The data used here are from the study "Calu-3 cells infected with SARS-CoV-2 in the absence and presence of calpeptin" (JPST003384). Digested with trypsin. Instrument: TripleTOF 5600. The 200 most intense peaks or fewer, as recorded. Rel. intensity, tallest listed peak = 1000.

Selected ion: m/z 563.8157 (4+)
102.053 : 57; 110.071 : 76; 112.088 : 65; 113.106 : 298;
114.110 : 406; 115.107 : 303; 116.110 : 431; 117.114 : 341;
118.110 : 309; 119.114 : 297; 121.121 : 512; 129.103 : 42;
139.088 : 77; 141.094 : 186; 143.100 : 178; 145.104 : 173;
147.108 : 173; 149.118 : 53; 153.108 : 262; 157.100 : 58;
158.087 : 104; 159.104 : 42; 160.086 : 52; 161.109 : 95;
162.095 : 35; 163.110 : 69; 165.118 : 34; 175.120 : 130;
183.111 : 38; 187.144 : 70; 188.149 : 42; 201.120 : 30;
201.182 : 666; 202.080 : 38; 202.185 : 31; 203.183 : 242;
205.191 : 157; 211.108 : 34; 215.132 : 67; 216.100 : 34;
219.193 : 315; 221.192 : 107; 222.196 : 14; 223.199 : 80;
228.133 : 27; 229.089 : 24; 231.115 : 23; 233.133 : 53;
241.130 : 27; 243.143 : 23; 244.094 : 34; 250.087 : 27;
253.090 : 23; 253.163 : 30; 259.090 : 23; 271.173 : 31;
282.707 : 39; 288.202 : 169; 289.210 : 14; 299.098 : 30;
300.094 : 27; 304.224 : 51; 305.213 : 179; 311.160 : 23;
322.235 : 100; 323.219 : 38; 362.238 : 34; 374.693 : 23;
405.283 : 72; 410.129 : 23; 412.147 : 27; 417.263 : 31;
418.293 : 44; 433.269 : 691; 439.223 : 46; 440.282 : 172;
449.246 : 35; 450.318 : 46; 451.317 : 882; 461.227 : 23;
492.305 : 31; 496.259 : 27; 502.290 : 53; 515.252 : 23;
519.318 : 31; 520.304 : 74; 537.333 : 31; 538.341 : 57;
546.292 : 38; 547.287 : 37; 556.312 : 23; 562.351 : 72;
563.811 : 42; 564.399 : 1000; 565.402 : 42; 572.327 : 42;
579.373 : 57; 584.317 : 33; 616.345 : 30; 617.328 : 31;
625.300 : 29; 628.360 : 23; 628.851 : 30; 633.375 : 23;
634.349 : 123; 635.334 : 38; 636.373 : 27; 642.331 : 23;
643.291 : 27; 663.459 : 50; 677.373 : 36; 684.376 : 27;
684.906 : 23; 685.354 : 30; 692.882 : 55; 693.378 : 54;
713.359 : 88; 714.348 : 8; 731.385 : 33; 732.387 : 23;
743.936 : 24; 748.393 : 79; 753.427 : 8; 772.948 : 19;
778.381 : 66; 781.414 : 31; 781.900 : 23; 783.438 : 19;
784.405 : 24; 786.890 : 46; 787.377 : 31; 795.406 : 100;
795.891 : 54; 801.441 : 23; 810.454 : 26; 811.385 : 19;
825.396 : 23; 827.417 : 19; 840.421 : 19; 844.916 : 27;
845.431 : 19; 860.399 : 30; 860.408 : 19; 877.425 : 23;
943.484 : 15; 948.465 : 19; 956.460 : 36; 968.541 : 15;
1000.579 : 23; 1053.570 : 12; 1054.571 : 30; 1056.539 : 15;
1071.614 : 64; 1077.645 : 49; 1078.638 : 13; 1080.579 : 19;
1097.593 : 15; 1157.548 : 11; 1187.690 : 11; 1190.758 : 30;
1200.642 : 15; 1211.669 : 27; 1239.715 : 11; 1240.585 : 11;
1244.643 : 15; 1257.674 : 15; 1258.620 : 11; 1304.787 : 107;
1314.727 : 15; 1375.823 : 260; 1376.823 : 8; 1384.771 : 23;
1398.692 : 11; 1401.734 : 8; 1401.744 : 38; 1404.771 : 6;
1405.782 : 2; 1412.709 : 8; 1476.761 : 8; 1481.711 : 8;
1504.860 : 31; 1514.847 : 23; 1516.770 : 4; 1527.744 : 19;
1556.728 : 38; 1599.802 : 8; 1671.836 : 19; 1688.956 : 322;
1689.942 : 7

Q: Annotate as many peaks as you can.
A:
451.317 → y1 +K(+304.21)
282.707 → y2(2+) +L
663.459 → y3 +V
1077.645 → y6 +REE
1190.758 → y7 +L
1304.787 → y8 +N
1375.823 → y9 +A
1504.860 → y10 +E
502.290 → y10(3+)
433.269 → b1 +(+304.21)-Q
520.304 → b2 +S
634.349 → b3 +N
748.393 → b4 +N
877.425 → b5 +E
948.465 → b6 +A
795.406 → b11(2+)
844.916 → b12(2+) +V
743.936 → y10-H2O(2+)
801.441 → y11-NH3(2+)
616.345 → b3-H2O
617.328 → b3-NH3
860.399 → b5-NH3
786.890 → b11-NH3(2+)
1671.836 → b12-NH3
405.283 → a1
492.305 → a2
102.053 → E immonium
112.088 → R-NH3 immonium
305.213 → intact tag
113.106 → reporter
114.110 → reporter
115.107 → reporter
116.110 → reporter
117.114 → reporter
118.110 → reporter
119.114 → reporter
121.121 → reporter
1078.638 → y6 M+1
1376.823 → y9 M+1

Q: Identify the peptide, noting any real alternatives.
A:
1. (+304.21)-QSNNEANLREEVLK(+304.21) | 0.99

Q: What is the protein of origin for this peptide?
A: Programmed cell death 6-interacting protein (PDCD6IP, Q8WUM4), residues 641 to 654.

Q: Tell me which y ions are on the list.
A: y1, y2, y3, y6, y7, y8, y9 and y10.

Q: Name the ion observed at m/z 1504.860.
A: It is y10 at m/z 1504.860: the last 10 residues (EANLREEVLK), charge 1+.